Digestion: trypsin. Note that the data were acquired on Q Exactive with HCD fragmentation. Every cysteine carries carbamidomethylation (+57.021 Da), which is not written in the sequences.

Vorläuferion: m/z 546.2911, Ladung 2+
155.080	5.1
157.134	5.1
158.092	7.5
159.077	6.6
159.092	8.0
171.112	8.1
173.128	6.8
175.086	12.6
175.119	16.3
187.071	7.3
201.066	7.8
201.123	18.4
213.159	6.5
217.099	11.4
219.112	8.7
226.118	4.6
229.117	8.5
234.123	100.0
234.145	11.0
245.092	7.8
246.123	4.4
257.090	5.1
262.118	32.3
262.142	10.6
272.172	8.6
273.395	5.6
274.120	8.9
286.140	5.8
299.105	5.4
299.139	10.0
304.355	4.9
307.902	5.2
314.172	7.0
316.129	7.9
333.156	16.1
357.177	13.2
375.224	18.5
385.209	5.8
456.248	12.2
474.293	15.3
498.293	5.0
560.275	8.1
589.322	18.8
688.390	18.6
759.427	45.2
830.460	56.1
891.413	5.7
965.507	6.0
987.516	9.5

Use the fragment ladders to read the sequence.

The 2+ precursor at m/z 546.2911 corresponds to a neutral mass of 1090.568 Da.

y-ion series, C-terminus onward, starting at 19.018 (water plus a proton):
y2 262.142: +243.124 = a gap that fits D + K, or R + S (order open)
y3 375.224: +113.082 = L/I
y4 474.293: +99.069 = V
y5 589.322: +115.029 = D
y6 688.390: +99.068 = V
y7 759.427: +71.037 = A
y8 830.460: +71.033 = A
MH+ minus the last y ion: 261.11 = a gap that fits F + N (order open)

The b series is read from the N-terminus and starts from a proton (1.007):
b2 262.118: +261.111 = a gap that fits F + N (order open)
b3 333.156: +71.038 = A

These steps get as far as <gap 261.111>AAVDVL<gap 243.124>, leaving the gaps open. Read L as L or I.

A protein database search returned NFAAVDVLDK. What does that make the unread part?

261.111 = NF (calculated 261.111)
243.124 = DK (calculated 243.122)
Whole peptide: calculated 1090.566 Da, measured 1090.568.

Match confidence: secure, 99%
Peak identities:
int(AV)	171.112
int(LD-CO)	201.123
int(VL)	213.159
int(FA)	219.112
int(LD)	229.117
a2	234.123
b2-NH3	245.092
b2	262.118
y2	262.142
int(AVD)	286.140
int(VDV)	314.172
b3-NH3	316.129
b3	333.156
int(AAVD)	357.177
y3	375.224
int(AVDV)	385.209
y4	474.293
y5	589.322
y6	688.390
y7	759.427
y8	830.460